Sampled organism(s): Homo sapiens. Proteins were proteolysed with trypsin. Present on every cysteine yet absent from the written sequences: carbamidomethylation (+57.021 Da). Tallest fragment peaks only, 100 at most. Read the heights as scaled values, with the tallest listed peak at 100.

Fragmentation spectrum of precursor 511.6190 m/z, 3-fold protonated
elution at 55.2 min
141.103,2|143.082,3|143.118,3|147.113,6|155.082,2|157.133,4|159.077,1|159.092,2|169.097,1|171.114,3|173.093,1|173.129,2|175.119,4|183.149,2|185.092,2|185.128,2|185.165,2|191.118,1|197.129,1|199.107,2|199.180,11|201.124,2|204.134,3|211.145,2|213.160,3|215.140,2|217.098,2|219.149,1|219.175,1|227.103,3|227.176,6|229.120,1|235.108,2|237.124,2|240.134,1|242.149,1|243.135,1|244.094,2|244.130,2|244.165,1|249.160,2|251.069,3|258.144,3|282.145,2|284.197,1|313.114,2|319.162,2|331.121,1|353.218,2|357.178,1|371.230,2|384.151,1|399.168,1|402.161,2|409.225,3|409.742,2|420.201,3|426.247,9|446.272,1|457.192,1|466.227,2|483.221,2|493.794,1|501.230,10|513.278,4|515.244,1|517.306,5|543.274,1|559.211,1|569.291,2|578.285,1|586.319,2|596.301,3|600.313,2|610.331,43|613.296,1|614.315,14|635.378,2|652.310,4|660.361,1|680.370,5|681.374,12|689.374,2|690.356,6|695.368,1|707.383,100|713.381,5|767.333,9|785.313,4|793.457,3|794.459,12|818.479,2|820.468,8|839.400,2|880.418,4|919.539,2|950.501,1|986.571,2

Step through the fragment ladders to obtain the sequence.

The precursor at m/z 511.6190 with charge 3+ has a neutral mass of 1531.835 Da.

y ladder (C-terminus first), start = water + proton (19.018):
y1 175.119: +156.101 = R
y(n) 426.247: +251.128 = a gap, not read here
y(n) 513.278: +87.031 = S
y(n) 610.331: +97.053 = P
y(n) 707.383: +97.052 = P
y(n) 820.468: +113.085 = L/I
y(n) 919.539: +99.071 = V
Mass difference, last y ion to MH+: 613.30 = a gap, not read here

b series, N-terminal end first, starting from the mass of a proton (1.007):
b(n) 244.094: +243.087 = a gap, perhaps D + Q, or E + N, or G + W
b(n) 331.121: +87.027 = S
b(n) 402.161: +71.040 = A
b(n) 501.230: +99.069 = V
b(n) 614.315: +113.085 = L/I
b(n) 713.381: +99.066 = V

Sequence with mass gaps: <243.087>SAVLVLPPS<251.128>R. L is written for L/I.

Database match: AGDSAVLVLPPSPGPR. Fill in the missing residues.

243.087 = AGD (calculated 243.086)
251.128 = PGP (calculated 251.127)
Calculated mass 1531.836 Da; observed 1531.835 Da.

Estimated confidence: very high
Peak assignments: y7 at 707.383; y6 at 610.331; b7 at 614.315; b6 at 501.230; y4 at 426.247; y8 at 820.468; y7-NH3 at 690.356; b8 at 713.381; y5 at 513.278; y1 at 175.119; int. AV-CO at 143.118; int. VL at 213.160; b7-H2O at 596.301; y4-NH3 at 409.225; int. AV at 171.114; int. SAV at 258.144; b3 at 244.094; int. PS at 185.092; int. LP-CO at 183.149; a7 at 586.319; int. VL-CO at 185.165; y9 at 919.539; b4-H2O at 313.114; int. PPS at 282.145; b6-H2O at 483.221; int. SAVL at 371.230; int. LP at 211.145; y7-H2O at 689.374; int. PG at 155.082; b5 at 402.161; b5-H2O at 384.151; b8-H2O at 695.368; int. AVL at 284.197; int. SA at 159.077; int. SAV-H2O at 240.134; b4 at 331.121